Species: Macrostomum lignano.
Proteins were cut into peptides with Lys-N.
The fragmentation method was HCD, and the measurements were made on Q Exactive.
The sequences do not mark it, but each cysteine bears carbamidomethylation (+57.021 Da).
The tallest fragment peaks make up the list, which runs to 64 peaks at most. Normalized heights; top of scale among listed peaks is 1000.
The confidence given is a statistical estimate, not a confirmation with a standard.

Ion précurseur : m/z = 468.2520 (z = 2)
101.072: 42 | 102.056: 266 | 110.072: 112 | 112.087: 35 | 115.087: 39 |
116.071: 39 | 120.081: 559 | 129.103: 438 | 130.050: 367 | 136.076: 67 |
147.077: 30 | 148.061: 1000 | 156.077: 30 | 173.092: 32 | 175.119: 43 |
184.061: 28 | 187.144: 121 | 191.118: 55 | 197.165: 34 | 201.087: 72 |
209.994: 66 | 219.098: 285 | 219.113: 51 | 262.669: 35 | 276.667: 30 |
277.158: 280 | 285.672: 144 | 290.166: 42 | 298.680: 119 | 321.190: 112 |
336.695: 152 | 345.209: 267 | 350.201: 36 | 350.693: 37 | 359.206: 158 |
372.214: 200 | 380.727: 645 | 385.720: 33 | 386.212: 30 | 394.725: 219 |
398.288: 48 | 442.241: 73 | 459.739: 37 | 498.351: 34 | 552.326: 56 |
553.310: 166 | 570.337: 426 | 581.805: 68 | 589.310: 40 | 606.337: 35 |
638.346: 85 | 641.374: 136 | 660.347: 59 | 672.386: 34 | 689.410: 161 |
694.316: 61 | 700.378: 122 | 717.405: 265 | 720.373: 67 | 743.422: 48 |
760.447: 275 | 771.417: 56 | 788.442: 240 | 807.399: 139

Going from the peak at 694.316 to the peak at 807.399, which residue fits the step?
Observed difference: 113.083. Matching residue: leucine or isoleucine (L/I). Residue mass: 113.084.

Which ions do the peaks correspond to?
Imm-E at 102.06, Imm-R-17 at 112.09, Imm-F at 120.08, y1-18 at 130.05, y1 at 148.06, internal FA-28 at 191.12, y2-18 at 201.09, y2 at 219.10, internal FA at 219.11, b5-18(2+) at 276.67, b5-17(2+) at 277.16, b5(2+) at 285.67, b6-18(2+) at 350.20, b6-17(2+) at 350.69, b6(2+) at 359.21, b7-18(2+) at 385.72, b7-17(2+) at 386.21, b7(2+) at 394.73, b3 at 398.29, internal LRGD at 442.24, precursor-17(2+) at 459.74, b5-18 at 552.33, b5-17 at 553.31, b5 at 570.34, a6 at 689.41, y6 at 694.32, b6-17 at 700.38, b6 at 717.41, a7 at 760.45, b7-17 at 771.42, b7 at 788.44, y7 at 807.40

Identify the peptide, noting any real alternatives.
KLRGDFAE - 99%